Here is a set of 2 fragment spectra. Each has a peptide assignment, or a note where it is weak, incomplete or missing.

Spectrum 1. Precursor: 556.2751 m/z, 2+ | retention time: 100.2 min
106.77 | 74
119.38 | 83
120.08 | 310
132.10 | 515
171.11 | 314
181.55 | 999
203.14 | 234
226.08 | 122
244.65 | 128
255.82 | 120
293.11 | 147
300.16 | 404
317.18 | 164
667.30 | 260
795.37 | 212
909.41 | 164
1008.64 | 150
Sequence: LGEYGFQNAI 0.50; alternatively LGEYGFQNAL 0.50
Leucine and isoleucine cannot be told apart here.
Peak labels, assuming the first: {"imm F": 120.08, "y1": 132.10, "b2": 171.11, "y2": 203.14, "internal EY": 293.11, "b3": 300.16, "y3": 317.18, "b6": 667.30, "b7": 795.37, "b8": 909.41}

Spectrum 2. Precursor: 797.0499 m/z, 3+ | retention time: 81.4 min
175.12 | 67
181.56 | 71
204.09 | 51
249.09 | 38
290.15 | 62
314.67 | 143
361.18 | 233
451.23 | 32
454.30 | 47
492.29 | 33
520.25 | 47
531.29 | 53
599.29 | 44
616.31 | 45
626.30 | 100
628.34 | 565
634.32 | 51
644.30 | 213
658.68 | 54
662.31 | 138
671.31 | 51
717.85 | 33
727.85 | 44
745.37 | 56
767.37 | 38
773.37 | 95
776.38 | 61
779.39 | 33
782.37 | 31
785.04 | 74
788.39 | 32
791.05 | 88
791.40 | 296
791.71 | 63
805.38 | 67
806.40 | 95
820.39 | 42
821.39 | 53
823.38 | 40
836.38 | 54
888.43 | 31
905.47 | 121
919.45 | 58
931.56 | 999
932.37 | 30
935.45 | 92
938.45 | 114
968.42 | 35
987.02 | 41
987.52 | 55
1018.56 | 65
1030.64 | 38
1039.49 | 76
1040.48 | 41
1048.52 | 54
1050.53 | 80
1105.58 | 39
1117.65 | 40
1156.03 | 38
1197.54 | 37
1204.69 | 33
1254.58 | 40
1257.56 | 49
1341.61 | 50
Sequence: KDLYANTELSGGTTM(ox)YPGIADR 0.75
Peak labels: {"y1": 175.12, "internal TM(ox)": 249.09, "y2": 290.15, "y6(2+)": 314.67, "y3": 361.18, "y9(2+)": 520.25, "y5": 531.29, "y11(2+)": 599.29, "b12-18(2+)": 616.31, "y6": 628.34, "y13-18(2+)": 662.31, "y13(2+)": 671.31, "b14-17(2+)": 717.85, "y14(2+)": 727.85, "b7-18": 788.39, "precursor-18(3+)": 791.05, "y7": 791.40, "b7": 806.40, "b8": 935.45, "y8": 938.45, "y9": 1039.49, "b9": 1048.52, "y11": 1197.54, "y12": 1254.58, "y13": 1341.61}

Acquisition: Biological source: Mus musculus. Recorded for this sample: strain: immortalized bone-marrow-derived macrophages (iBMDM); material: cells; genotype: wild type; treatment: Pam3CSK4 priming then transfected Kdo2-lipid A (double stimulation); time: 6 h priming then 24 h transfection. Digestion enzyme: trypsin. These are HCD spectra acquired on LTQ Orbitrap Elite.